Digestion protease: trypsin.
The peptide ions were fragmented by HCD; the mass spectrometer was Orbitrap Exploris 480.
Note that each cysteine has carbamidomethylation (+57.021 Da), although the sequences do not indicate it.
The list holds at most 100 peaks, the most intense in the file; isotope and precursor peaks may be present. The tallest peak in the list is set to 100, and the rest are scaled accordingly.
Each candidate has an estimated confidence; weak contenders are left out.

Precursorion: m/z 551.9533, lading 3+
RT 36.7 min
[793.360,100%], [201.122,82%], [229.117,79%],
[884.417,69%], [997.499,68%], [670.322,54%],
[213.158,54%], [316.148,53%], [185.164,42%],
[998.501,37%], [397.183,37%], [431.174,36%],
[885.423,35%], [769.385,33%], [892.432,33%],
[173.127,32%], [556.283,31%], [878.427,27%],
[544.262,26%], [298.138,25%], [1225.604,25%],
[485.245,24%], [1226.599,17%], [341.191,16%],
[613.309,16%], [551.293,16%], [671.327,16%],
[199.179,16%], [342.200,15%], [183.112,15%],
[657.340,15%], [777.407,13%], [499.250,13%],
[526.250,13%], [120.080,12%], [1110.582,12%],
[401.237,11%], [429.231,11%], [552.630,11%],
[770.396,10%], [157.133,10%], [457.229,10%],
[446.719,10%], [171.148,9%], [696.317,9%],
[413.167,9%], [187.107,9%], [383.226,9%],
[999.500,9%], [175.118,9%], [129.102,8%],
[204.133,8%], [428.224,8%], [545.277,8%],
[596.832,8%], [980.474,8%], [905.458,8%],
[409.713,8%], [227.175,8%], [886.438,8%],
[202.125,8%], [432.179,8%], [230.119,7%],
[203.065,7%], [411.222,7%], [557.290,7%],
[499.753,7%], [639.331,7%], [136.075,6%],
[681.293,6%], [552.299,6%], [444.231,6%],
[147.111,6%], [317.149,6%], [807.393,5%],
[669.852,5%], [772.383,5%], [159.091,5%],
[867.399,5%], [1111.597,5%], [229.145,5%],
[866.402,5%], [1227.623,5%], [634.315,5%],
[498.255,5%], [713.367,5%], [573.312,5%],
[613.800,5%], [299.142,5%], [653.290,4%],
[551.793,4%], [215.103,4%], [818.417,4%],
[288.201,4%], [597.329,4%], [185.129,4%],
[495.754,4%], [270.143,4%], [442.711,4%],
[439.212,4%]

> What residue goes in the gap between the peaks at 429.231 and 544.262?
Observed 115.031, residue mass 115.027, matched to aspartate (D).

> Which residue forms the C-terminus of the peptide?
Lysine (K)

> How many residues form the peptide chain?
It contains 16 residues.

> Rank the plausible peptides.
IDSIDILDVNAGSHGK
Probability correct: 99%

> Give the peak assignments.
y1-H2O 129.102, y1 147.111, y2-NH3 187.107, int. IL-CO 199.179, a2 201.122, a2 isotope 202.125, int. DS 203.065, y2 204.133, int. DV 215.103, int. IL 227.175, b2 229.117, b2 isotope 230.119, b3-H2O 298.138, b3-H2O isotope 299.142, b3 316.148, b3 isotope 317.149, y3 341.191, int. IDI 342.200, a4 401.237, b4-H2O 411.222, y4 428.224, b4 429.231, int. DSID 431.174, int. DSID isotope 432.179, y9++ 442.711, int. DILD 457.229, y5 485.245, y10++ 499.250, y10++ isotope 499.753, b5-H2O 526.250, b5 544.262, y6 556.283, y6 isotope 557.290, y12++ 613.309, b6-H2O 639.331, y7-NH3 653.290, b6 657.340, y13++ 669.852, y7 670.322, y7 isotope 671.327, y14++ 713.367, y8 769.385, y9-H2O 866.402, y9-NH3 867.399, y9 884.417, y9 isotope 885.423, y10-NH3 980.474, y10 997.499, y10 isotope 998.501, y10 2nd isotope 999.500, y11 1110.582, y12 1225.604, y12 isotope 1226.599

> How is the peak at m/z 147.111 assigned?
m/z 147.111, ion y1, the last residue (K), charge 1+.

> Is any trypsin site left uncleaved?
It has none.